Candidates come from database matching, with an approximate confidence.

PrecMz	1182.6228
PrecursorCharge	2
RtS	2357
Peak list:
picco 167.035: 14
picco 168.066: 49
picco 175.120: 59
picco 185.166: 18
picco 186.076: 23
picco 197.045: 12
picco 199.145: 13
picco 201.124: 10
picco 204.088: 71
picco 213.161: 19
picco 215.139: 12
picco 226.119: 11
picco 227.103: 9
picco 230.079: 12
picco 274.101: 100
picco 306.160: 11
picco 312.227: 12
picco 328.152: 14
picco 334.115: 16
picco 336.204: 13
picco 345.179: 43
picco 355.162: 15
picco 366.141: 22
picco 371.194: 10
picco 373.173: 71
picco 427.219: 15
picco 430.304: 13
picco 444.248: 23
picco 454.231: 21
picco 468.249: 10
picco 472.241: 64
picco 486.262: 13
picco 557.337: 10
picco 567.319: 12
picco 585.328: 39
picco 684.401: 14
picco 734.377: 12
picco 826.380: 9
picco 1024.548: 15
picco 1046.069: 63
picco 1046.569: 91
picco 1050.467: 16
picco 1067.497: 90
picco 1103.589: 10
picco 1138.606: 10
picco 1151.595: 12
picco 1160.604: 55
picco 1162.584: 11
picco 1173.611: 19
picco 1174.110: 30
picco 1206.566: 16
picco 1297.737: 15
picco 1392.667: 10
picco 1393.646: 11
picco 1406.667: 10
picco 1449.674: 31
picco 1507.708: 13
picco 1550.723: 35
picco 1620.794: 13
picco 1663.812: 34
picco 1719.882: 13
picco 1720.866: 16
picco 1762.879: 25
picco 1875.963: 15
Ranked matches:
- TGDVVIVLTGWRPGSGFTNTMR (good, 90%)
Precursor mass error: +10.8 ppm
Matched intensity: 67%
Cleavages seen: 10 of 21
Protein: Pyruvate kinase (PKM, A0A286Y0L7)
Residues: 505-526
Measured neutral mass: 2363.231 Da
Residues whose order the peaks leave open: T1-G2, L8-R12, P13-S15, G16-T20
Fragment matches: y1 at 175.120, y2 at 306.160, y7 at 826.380, y10 at 1067.497, y19^2+ at 1046.069, y20^2+ at 1103.589, b3 at 274.101, b4 at 373.173, b5 at 472.241, b6 at 585.328, b7 at 684.401, b12 at 1297.737, y10-NH3 at 1050.467, y11-NH3 at 1206.566, y12-NH3 at 1392.667, y13-NH3 at 1449.674, y14-NH3 at 1550.723, y15-NH3 at 1663.812, y16-NH3 at 1762.879, y17-NH3 at 1875.963, b4-H2O at 355.162, b5-H2O at 454.231, b6-H2O at 567.319, a4 at 345.179, a5 at 444.248, precursor-H2O^2+ at 1173.611, precursor-NH3^2+ at 1174.110, int VI-CO at 185.166, int VV at 199.145, int VI at 213.161, int LT at 215.139, int VVI at 312.227, int GDVV at 371.194, y19^2+ isotope at 1046.569

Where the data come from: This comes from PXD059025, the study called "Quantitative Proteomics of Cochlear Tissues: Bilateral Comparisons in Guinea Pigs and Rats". Species listed for the study: Rattus norvegicus and Cavia porcellus. Experimental condition: run type: fraction series; material: cochlea (whole tissue); health: healthy; extract: SDS-PAGE in-gel trypsin digest; fraction: gel slice 4. Proteolytic enzyme: trypsin. Mass spectrometer Q Exactive, fragmentation HCD.